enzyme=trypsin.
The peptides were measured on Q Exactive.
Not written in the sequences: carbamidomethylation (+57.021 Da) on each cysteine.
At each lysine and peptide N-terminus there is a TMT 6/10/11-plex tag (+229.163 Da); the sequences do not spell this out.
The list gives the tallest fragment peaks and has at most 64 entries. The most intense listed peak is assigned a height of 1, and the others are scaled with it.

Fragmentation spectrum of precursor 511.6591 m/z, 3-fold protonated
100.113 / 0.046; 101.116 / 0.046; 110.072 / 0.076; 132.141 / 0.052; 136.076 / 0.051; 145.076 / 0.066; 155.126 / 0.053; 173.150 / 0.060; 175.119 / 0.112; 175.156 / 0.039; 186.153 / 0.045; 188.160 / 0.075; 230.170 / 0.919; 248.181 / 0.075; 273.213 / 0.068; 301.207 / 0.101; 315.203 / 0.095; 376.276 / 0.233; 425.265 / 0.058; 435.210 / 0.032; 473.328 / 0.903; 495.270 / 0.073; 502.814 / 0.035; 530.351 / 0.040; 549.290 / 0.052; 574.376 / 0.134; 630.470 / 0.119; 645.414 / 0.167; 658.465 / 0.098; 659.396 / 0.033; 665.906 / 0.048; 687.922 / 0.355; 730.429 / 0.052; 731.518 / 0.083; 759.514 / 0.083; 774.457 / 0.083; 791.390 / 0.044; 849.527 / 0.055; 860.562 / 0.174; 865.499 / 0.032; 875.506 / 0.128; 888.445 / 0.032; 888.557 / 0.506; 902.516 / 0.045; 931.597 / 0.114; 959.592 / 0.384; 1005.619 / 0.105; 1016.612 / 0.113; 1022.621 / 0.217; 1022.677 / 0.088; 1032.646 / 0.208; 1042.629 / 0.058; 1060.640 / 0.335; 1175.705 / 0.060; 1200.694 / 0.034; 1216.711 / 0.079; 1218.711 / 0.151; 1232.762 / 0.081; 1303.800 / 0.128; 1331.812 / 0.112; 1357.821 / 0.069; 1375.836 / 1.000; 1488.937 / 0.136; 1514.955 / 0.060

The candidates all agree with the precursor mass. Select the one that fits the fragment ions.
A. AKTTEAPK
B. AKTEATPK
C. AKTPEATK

(B)

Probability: 99%
Interpreted peaks:
  230.170 cleaved tag
  273.213 a1
  301.207 b1
  376.276 y1
  473.328 y2
  574.376 y3
  630.470 a2
  645.414 y4
  658.465 b2
  659.396 internal KTEA
  731.518 a3
  759.514 b3
  774.457 y5
  860.562 a4
  875.506 y6
  888.557 b4
  931.597 a5
  959.592 b5
  1032.646 a6
  1042.629 b6-18
  1060.640 b6
  1232.762 y7